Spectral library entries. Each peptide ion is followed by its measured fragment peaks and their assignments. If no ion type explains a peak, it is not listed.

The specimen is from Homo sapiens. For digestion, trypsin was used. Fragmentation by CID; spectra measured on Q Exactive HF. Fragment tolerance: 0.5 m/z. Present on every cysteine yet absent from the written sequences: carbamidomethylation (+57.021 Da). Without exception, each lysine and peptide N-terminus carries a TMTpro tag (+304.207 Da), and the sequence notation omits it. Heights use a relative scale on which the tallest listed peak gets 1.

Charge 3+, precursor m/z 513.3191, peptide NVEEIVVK
	445.26 0.199 b(5)(2+)
	451.33 0.365 y(1)
	452.30 0.058 y(1)+i
	494.99 1.000 b(6)(2+)
	544.27 0.305 b(7)(2+)
	550.39 0.352 y(2)
	649.48 0.042 y(3)
	776.39 0.042 b(4)
	889.47 0.044 b(5)
Confidence: confident

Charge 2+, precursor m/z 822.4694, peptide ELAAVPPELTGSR
	434.31 0.233 b(1)
	533.30 0.119 y(5)
	547.37 0.176 b(2)
	618.40 0.262 b(3)
	689.46 0.373 b(4)
	690.43 0.076 b(4)+i
	788.50 0.863 b(5)
	789.49 0.237 b(5)+i
	813.59 0.274 precursor-H2O(2+)
	856.45 1.000 y(8)
	857.45 0.220 y(8)+i
	955.57 0.302 y(9)
	1026.59 0.187 y(10)
	1097.60 0.240 y(11)
	1210.70 0.207 y(12)
	1211.72 0.076 y(12)+i
Confidence: confident

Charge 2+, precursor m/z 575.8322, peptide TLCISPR
	255.16 0.383 y(2)-NH3
	272.13 0.129 y(2)
	342.15 0.151 y(3)-NH3
	359.19 0.112 y(3)
	406.25 0.193 b(1)
	472.23 0.150 y(4)
	519.40 0.196 b(2)
	566.96 0.994 precursor-H2O(2+)
	632.30 0.123 y(5)
	679.38 0.357 b(3)
	745.39 0.273 y(6)
	746.51 0.114 y(6)+i
	764.42 0.083 a(4)
	792.46 0.393 b(4)
	861.48 0.124 b(5)-H2O
	879.49 1.000 b(5)
	880.44 0.150 b(5)+i
	976.50 0.099 b(6)
Confidence: confident

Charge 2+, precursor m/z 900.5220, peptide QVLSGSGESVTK
	405.32 0.108 a(1)
	433.27 0.749 b(1)
	451.31 0.407 y(1)
	504.35 0.173 a(2)
	532.33 0.678 b(2)
	552.36 0.737 y(2)
	578.35 0.113 y(9)(2+)
	645.47 0.715 b(3)
	651.43 0.217 y(3)
	714.39 0.094 b(4)-H2O
	721.49 0.188 y(4)-NH3
	732.48 0.444 b(4)
	733.43 0.108 b(4)+i
	738.47 0.796 y(4)
	739.44 0.113 y(4)+i
	789.44 0.163 b(5)
	848.50 0.110 a(6)
	867.53 0.398 y(5)
	868.57 0.138 y(5)+i
	876.51 0.340 b(6)
	877.50 0.101 b(6)+i
	891.69 0.621 precursor-H2O(2+)
	924.50 0.276 y(6)
	933.57 0.097 b(7)
	1011.56 0.179 y(7)
	1062.55 0.699 b(8)
	1063.61 0.092 b(8)+i
	1068.57 0.627 y(8)
	1069.59 0.115 y(8)+i
	1149.59 0.239 b(9)
	1155.65 1.000 y(9)
	1156.60 0.238 y(9)+i
	1230.65 0.250 b(10)-H2O
	1248.67 0.384 b(10)
	1249.68 0.099 b(10)+i
	1268.68 0.662 y(10)
	1269.68 0.145 y(10)+i
	1331.77 0.091 b(11)-H2O
	1349.72 0.396 b(11)
	1367.77 0.484 y(11)
	1368.77 0.134 y(11)+i
Confidence: confident